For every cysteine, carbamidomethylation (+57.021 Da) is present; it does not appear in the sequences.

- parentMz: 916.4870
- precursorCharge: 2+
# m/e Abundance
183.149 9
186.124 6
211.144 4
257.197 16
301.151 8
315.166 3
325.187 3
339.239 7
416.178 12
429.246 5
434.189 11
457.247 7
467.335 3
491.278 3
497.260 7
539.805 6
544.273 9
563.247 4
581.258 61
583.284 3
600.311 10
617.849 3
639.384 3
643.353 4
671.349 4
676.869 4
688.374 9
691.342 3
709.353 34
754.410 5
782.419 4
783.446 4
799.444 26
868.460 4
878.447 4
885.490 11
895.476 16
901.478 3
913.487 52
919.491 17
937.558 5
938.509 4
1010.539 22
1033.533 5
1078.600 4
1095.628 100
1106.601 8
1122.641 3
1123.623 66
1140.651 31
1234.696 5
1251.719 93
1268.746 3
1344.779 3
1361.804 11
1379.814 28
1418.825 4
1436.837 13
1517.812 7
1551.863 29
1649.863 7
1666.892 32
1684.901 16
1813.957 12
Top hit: GKEERAKNPIKKGDDF
Est. probability: 99%
Mods: none
Formula: C79H130N24O26
Calculated monoisotopic mass: 1830.9588 Da
Precursor mass error: +0.3 ppm
Intensity explained: 84%
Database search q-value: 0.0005
From protein: 32 kDa beta-galactoside-binding lectin lec-3 (lec-3, Q09581)
Position in protein: 78-93
Annotated peaks: 183.149 is internal PI-CO, 186.124 is b2, 211.144 is internal PI, 257.197 is internal KK, 301.151 is internal KGD, 315.166 is b3, 325.187 is internal NPI, 339.239 is internal PIK, 416.178 is internal KGDD, 429.246 is internal KKGD, 457.247 is b8^2, 467.335 is internal PIKK, 497.260 is b9-NH3^2, 563.247 is y5-H2O, 581.258 is y5, 583.284 is b5-NH3, 600.311 is b5, 617.849 is b11-NH3^2, 639.384 is internal PIKKGD, 643.353 is a6, 671.349 is b6, 691.342 is y6-H2O, 709.353 is y6, 782.419 is b7-NH3, 799.444 is b7, 885.490 is a8, 895.476 is b8-H2O, 901.478 is y8-H2O, 913.487 is b8, 919.491 is y8, 1010.539 is b9, 1033.533 is y9, 1095.628 is a10, 1106.601 is b10-NH3, 1123.623 is b10, 1234.696 is b11-NH3, 1251.719 is b11, 1361.804 is b12-H2O, 1379.814 is b12, 1418.825 is b13-H2O, 1436.837 is b13, 1517.812 is y13, 1551.863 is b14, 1649.863 is b15-NH3, 1666.892 is b15

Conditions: Species: Caenorhabditis elegans. Sample details: strain: syp-4::ha(ie29); gfp::cosa-1(meIs8); genotype: HA-tagged SYP-4, GFP-tagged COSA-1; material: meiotic nuclei from germline; time: young adult (48 hours after L1); medium: peptone-enriched nematode growth medium with E. coli OP50; treatment: bait: anti-HA antibody (SYP-4::HA); extract: anti-HA immunoprecipitation, in-gel digestion. Digestion was done with chymotrypsin.